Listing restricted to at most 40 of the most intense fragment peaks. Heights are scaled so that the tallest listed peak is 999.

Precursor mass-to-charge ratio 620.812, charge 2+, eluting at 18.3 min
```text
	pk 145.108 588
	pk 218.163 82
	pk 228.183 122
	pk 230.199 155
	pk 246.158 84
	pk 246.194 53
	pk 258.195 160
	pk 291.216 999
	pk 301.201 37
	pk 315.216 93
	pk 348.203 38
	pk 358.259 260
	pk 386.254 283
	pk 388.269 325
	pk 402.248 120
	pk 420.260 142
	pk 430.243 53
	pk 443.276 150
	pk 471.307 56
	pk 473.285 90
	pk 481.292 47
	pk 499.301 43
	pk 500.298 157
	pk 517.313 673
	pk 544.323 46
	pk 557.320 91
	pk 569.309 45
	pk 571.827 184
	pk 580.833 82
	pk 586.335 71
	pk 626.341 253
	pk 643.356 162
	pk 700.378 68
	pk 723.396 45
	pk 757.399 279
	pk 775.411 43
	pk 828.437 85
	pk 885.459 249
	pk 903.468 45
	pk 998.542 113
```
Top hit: [iTRAQ4plex]-LGAGGGS[Phospho]PEK[iTRAQ4plex] [very strong, 99%]
PTMs: an iTRAQ 4-plex tag on the N-terminus, phosphorylation on S7 and an iTRAQ 4-plex tag on K10; Formula: C44[13C]6H86N13[15N]2O19P; Theoretical neutral mass: 1239.6104 Da; Matched intensity: 80%; Precursor neutral mass: 1239.609 Da; Residues whose order the peaks leave open: none
Peak annotations: 291.216 = y1, 517.313 = y3, 145.108 = cleaved tag, 386.254 = b3, 757.399 = y7-H3PO4, 358.259 = a3, 626.341 = b7-H3PO4, 885.459 = y9-H3PO4, 571.827 = precursor-H3PO4²⁺, 643.356 = y5-H3PO4, 258.195 = b1, 500.298 = b5, 230.199 = a1, 443.276 = b4, 420.260 = y2, 402.248 = y2-H2O, 315.216 = b2, 557.320 = b6, 828.437 = y8-H3PO4, 586.335 = y4-H3PO4, 700.378 = y6-H3PO4, 723.396 = b8-H3PO4, 499.301 = y3-H2O

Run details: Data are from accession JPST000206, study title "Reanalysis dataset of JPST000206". organism=Homo sapiens. The sample: strain: HCT116; material: cells; extract: IMAC phosphopeptide enrichment; itraq mix: metastatic clone (116, 117) and non-metastatic parent clone (114, 115). The protein sample was treated with trypsin for digestion. Data were collected on LTQ Orbitrap Velos.